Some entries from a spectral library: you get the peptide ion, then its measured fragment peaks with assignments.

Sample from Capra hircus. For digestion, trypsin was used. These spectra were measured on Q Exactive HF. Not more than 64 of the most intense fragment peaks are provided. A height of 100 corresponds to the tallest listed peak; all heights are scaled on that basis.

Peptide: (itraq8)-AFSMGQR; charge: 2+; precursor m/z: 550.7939
101.071;9.3 <imm Q>,
104.053;17.9 <imm M>,
112.087;10.6 <imm R-NH3>,
130.098;5.3,
141.093;7.0,
145.100;7.5,
147.109;12.7,
149.116;5.0,
157.096;5.1,
158.093;21.9 <y1-NH3>,
159.104;10.3,
163.112;9.3,
169.061;5.2,
175.119;56.6 <y1>,
186.087;16.3,
191.086;5.4,
191.118;5.8,
201.181;23.4,
203.184;28.5,
205.191;14.3,
219.081;8.0,
219.114;9.2,
219.192;6.7,
221.194;10.3,
223.201;4.5,
227.415;6.7,
235.108;5.7,
268.141;5.2,
269.125;6.7,
286.151;13.1 <y2-NH3>,
304.225;12.0,
305.209;7.0,
306.145;9.9,
326.145;25.8,
343.172;20.9 <y3-NH3>,
348.253;5.0 <a1>,
360.200;9.9 <y3>,
374.152;6.6,
376.246;44.6 <b1>,
392.165;6.2,
440.704;4.9,
457.186;4.5,
474.211;11.6 <y4-NH3>,
491.242;11.8 <y4>,
495.320;8.6 <a2>,
523.312;16.0 <b2>,
561.244;8.3 <y5-NH3>,
578.273;20.8 <y5>,
582.351;6.1 <a3>,
592.336;13.5 <b3-H2O>,
610.343;22.9 <b3>,
707.331;4.9 <y6-H2O>,
725.343;29.7 <y6>,
735.334;5.9,
796.376;100.0,
798.402;6.0 <b5>,
880.398;8.2,
882.397;12.7,
936.460;10.4,
940.473;7.0,
952.470;13.2,
954.474;31.4,
958.481;33.8,
960.494;13.4
Estimated probability: 99%

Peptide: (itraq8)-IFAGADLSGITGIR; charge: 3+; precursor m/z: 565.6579
101.071;6.2 <int AG-CO>,
129.066;8.2 <int AG>,
136.076;16.0,
139.087;9.2,
141.093;13.3,
143.104;5.0,
143.119;8.9 <int GI-CO>,
145.100;16.6,
147.109;19.2,
149.116;6.9,
151.035;4.5,
153.108;8.0,
158.092;5.1 <y1-NH3>,
163.111;5.8,
171.113;6.5 <int GI>,
175.119;35.5 <y1>,
200.104;5.3 <int AGA>,
201.123;19.6 <int LS>,
201.180;9.2,
203.184;8.2,
205.191;6.0,
219.113;6.2 <int FA>,
219.191;7.5,
221.195;9.3,
223.202;5.1,
227.412;8.7,
227.437;5.4,
244.094;10.1 <int GAD>,
271.176;9.4 <y2-NH3>,
272.160;6.2 <int GIT>,
304.224;8.4,
305.209;28.2,
311.170;5.6,
318.703;8.6,
328.196;8.8 <y3-NH3>,
345.225;15.7 <y3>,
390.296;14.4 <a1>,
402.249;4.9,
416.205;4.9,
418.291;100.0 <b1>,
424.281;11.8,
429.245;9.8 <y4-NH3>,
446.271;33.3 <y4>,
451.313;12.1,
452.276;38.2,
537.365;18.1 <a2>,
559.357;9.9 <y5>,
572.336;5.6,
581.351;6.0,
608.398;5.7 <a3>,
616.378;44.7 <y6>,
636.396;24.7 <b3>,
685.406;5.9 <y7-H2O>,
693.421;40.0 <b4>,
694.415;6.1,
703.409;82.8 <y7>,
751.664;4.6,
764.452;9.2 <b5>,
816.489;20.9 <y8>,
879.483;49.7 <b6>,
931.520;14.8 <y9>,
1486.233;5.2
Estimated probability: 99%

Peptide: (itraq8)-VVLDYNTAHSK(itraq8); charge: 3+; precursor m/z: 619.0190
110.071;100.0 <imm H>,
136.076;46.5 <imm Y>,
139.086;6.5,
141.092;12.9,
141.104;2.7,
143.110;5.2,
145.100;13.2,
147.109;15.7,
149.116;6.5,
157.097;6.5,
159.104;8.9,
163.112;9.6,
165.117;4.7,
171.076;2.6,
171.149;3.8,
175.120;2.7,
181.109;3.5 <int AH-CO>,
185.166;3.0,
192.077;2.6,
198.088;5.3 <int NT-H2O>,
199.144;4.9,
201.182;22.9,
203.184;20.5,
205.191;10.5,
209.103;5.9 <int AH>,
216.097;3.8 <int NT>,
219.192;15.8,
221.194;11.8,
223.201;7.4,
225.099;5.9 <int HS>,
229.118;4.8 <int LD>,
251.102;7.0,
278.113;6.1 <int YN>,
279.099;3.0,
304.226;4.2,
305.208;17.8 <whole tag>,
323.221;2.8,
328.186;6.7 <int VLD>,
329.200;10.6 <y3-H2O 2+>,
338.206;22.2 <y3 2+>,
361.149;3.7,
371.201;3.6,
373.725;2.6 <y4 2+>,
376.284;7.9 <a1>,
403.278;3.4,
404.277;67.1 <b1>,
451.314;19.3 <y1>,
475.347;4.2 <a2>,
503.345;43.1 <b2>,
520.336;3.1 <y2-H2O>,
538.346;48.2 <y2>,
546.307;4.9,
616.431;14.3 <b3>,
657.396;3.1 <y3-H2O>,
675.405;21.4 <y3>,
730.450;3.3,
731.456;57.4 <b4>,
746.442;8.3 <y4>,
847.490;3.9 <y5>,
866.524;2.8 <a5>,
894.518;12.5 <b5>,
1008.559;8.8 <b6>,
1091.595;4.1 <b7-H2O>,
1109.612;2.8 <b7>
Estimated probability: 99%

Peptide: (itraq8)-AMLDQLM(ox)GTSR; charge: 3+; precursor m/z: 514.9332
101.071;15.9 <imm Q>,
102.055;9.0,
104.053;23.3 <imm M>,
110.072;12.7,
133.061;10.3,
136.076;10.3,
139.086;10.6,
141.091;16.0,
143.108;6.2,
145.100;18.1,
147.109;26.4,
149.116;6.3,
153.108;20.9,
156.113;11.9,
157.097;9.8,
158.093;5.9 <y1-NH3>,
159.105;9.7,
163.111;9.1,
175.120;16.7 <y1>,
191.106;10.5,
201.183;28.5,
203.183;18.0,
205.191;11.1,
213.087;12.4,
219.192;18.9,
221.195;11.8,
223.202;6.4,
227.104;12.8,
227.428;12.6,
229.118;8.6,
243.127;5.3,
244.093;5.4,
245.124;8.1 <y2-NH3>,
252.133;7.4,
256.166;5.9,
296.123;18.2,
304.226;10.6,
305.208;31.3,
314.135;11.3,
369.257;5.1,
376.245;100.0 <b1>,
418.290;21.6,
420.222;32.7 <y4>,
425.296;9.8,
425.800;32.7,
451.314;14.7,
461.297;6.5,
476.234;10.2,
479.290;16.8 <a2>,
503.257;39.9 <y5-CH4SO>,
507.287;48.0 <b2>,
538.848;16.3,
567.256;13.1 <y5>,
616.338;16.4 <y6-CH4SO>,
620.371;10.4 <b3>,
632.404;6.2,
644.891;7.0,
680.338;6.9 <y6>,
727.372;15.9,
735.396;17.1 <b4>,
744.394;8.3 <y7-CH4SO>,
850.594;5.8,
859.429;8.4 <y8-CH4SO>,
863.456;6.0 <b5>
Estimated probability: 99%

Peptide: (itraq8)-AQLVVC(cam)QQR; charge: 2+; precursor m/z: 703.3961
101.071;4.9 <imm Q>,
112.087;3.8 <imm R-NH3>,
133.043;5.9 <imm C(cam)>,
139.086;4.8,
141.091;4.6,
143.104;4.0,
145.100;5.2,
147.110;4.8,
149.117;3.6,
158.093;5.8 <y1-NH3>,
163.111;4.0,
175.119;24.8 <y1>,
200.103;6.3,
201.181;16.4,
203.184;11.4,
205.190;8.6,
219.191;6.1,
260.107;4.2 <int VC(cam)>,
269.126;3.2,
286.155;6.2 <y2-NH3>,
289.097;8.0 <int C(cam)Q>,
303.179;3.9 <y2>,
304.227;5.9,
305.207;5.7,
313.188;8.9,
375.244;8.4,
376.246;25.1 <b1>,
380.156;4.4,
396.198;5.1,
397.183;4.6,
412.254;6.4,
414.211;3.7 <y3-NH3>,
417.157;4.3 <int C(cam)QQ>,
431.237;5.7 <y3>,
476.309;5.9 <a2>,
503.302;7.1,
504.305;18.4 <b2>,
557.213;4.1,
574.241;9.6 <y4-NH3>,
589.393;3.5 <a3>,
591.267;13.2 <y4>,
616.386;5.9,
617.389;18.4 <b3>,
673.309;4.6 <y5-NH3>,
690.335;20.6 <y5>,
715.443;4.5,
716.456;12.1 <b4>,
789.405;22.7 <y6>,
815.528;5.0 <b5>,
902.488;21.2 <y7>,
1010.568;4.0,
1012.540;3.4,
1013.519;8.1 <y8-NH3>,
1030.545;31.8 <y8>,
1084.557;5.5,
1101.583;100.0,
1102.573;4.6,
1183.593;3.4,
1185.599;4.2,
1187.607;7.9,
1257.677;11.5,
1259.682;12.0,
1263.687;15.6,
1265.673;4.6
Estimated probability: 99%

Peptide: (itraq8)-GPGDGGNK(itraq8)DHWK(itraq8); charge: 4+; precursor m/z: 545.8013
110.071;100.0 <imm H>,
127.087;7.3 <int PG-CO>,
128.062;4.6,
129.103;3.8,
139.086;12.8,
141.092;17.8,
143.109;7.4,
145.101;18.8,
147.109;23.3,
149.116;11.7,
153.108;12.8,
155.082;5.3 <int PG>,
157.097;9.6,
159.090;25.4 <imm W>,
159.107;15.9,
163.111;18.4,
165.118;5.0,
171.341;2.8,
201.182;40.4,
203.184;39.6,
205.190;28.5,
219.193;21.9,
221.194;26.4,
223.201;15.4,
225.098;4.4 <int DH-CO>,
227.426;4.3,
236.068;4.1,
253.094;3.8 <int DH>,
270.109;7.5 <int PGD>,
296.151;5.2,
305.208;18.9,
310.688;3.7 <y2-NH3 2+>,
324.147;3.1,
327.130;7.0 <int PGDG>,
362.230;62.1 <b1>,
387.730;5.9 <y3 2+>,
388.284;3.4,
443.245;2.7,
451.314;41.5 <y1>,
505.941;4.5,
506.277;5.9,
515.269;3.8 <b10 3+>,
516.304;5.1 <b3>,
517.291;8.1 <y8 3+>,
548.331;4.2 <int K(itraq8)D>,
601.326;3.5,
631.333;17.2 <b4>,
632.346;5.8,
637.394;28.2 <y2>,
646.367;3.5 <b8 2+>,
695.364;3.2 <b9-NH3 2+>,
703.873;16.5 <b9 2+>,
719.385;3.9,
745.373;4.6 <b6>,
774.455;6.3 <y3>,
775.437;4.2 <y8 2+>,
776.415;5.8,
786.904;2.8,
859.427;3.1 <b7>,
876.448;3.8,
889.476;3.4 <y4>,
950.507;2.9,
1102.541;11.4,
1245.619;2.8
Estimated probability: 99%